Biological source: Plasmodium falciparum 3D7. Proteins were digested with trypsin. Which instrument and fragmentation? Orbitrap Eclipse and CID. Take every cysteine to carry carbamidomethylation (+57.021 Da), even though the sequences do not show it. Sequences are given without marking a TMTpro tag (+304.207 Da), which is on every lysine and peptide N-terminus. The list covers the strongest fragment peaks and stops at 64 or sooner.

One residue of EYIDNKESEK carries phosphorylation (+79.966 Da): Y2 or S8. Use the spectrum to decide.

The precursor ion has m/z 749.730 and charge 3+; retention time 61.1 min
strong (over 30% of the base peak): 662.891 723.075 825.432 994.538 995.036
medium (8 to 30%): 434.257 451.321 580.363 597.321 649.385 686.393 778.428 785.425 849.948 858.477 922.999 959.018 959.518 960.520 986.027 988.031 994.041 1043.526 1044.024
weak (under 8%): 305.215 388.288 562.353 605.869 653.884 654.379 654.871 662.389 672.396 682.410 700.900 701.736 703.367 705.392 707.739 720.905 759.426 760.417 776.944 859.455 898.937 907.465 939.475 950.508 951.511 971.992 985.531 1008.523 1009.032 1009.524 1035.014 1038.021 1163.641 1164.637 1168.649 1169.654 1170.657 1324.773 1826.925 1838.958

b2+ at 597.321, b6++ at 686.393 and b4+ at 825.432 can be matched with the modification on S8, but not with it on Y2. The modification is on S8: EYIDNKES(+79.97)EK.

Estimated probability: 99%
Assignments: y6-H3PO4++ at 662.891, b4+ at 825.432, b8-H3PO4++ at 785.425, b9-H3PO4++ at 849.948, y9-H3PO4++ at 858.477, b6++ at 686.393, y3-H3PO4+ at 649.385, y1+ at 451.321, y2+ at 580.363, b1+ at 434.257, b2+ at 597.321, y4-H3PO4+ at 778.428, y6-NH3++ at 703.367, y5-H3PO4++ at 605.869, b5+ at 939.475, y9++ at 907.465, a3+ at 682.410, y8-H3PO4++ at 776.944, intact tag at 305.215, y2-H2O+ at 562.353, b9++ at 898.937, y6-H3PO4+ at 1324.773